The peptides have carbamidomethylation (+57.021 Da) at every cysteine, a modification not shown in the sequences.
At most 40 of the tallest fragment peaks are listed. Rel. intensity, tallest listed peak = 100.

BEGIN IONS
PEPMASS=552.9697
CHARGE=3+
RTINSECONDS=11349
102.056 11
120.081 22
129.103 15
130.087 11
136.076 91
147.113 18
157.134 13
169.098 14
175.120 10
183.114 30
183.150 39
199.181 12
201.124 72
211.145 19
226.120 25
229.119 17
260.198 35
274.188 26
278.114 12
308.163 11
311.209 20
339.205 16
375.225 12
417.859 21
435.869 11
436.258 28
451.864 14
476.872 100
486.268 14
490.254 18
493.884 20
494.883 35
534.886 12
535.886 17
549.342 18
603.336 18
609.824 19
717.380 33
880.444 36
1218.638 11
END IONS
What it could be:
* EVPLPAGIYNLDDLK | 99%
Modifications: none
Calculated monoisotopic mass: 1655.8770 Da
Intensity explained: 61%
Protein: General transcription and DNA repair factor IIH helicase subunit XPD (ERCC2, P18074)
Organism: Homo sapiens
Stretches of unproven order: E1-V2, P3-L4, P5-I8
Fragment matches:
| m/z | ion |
|---|---|
| 102.056 | a1 |
| 129.103 | y1-H2O |
| 130.087 | y1-NH3 |
| 136.076 | imm Y |
| 147.113 | y1 |
| 169.098 | internal PA |
| 183.150 | internal PL-CO |
| 201.124 | a2 |
| 211.145 | internal PL |
| 226.120 | internal PAG |
| 229.119 | b2 |
| 260.198 | y2 |
| 278.114 | internal YN |
| 308.163 | b3-H2O |
| 339.205 | internal LPAG |
| 375.225 | y3 |
| 436.258 | internal PLPAG |
| 490.254 | y4 |
| 549.342 | internal PLPAGI |
| 603.336 | y5 |
| 609.824 | y11++ |
| 717.380 | y6 |
| 880.444 | y7 |
| 1218.638 | y11 |

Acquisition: Sample origin: Homo sapiens. Proteins were subjected to digestion with trypsin. Spectra were acquired by HCD fragmentation.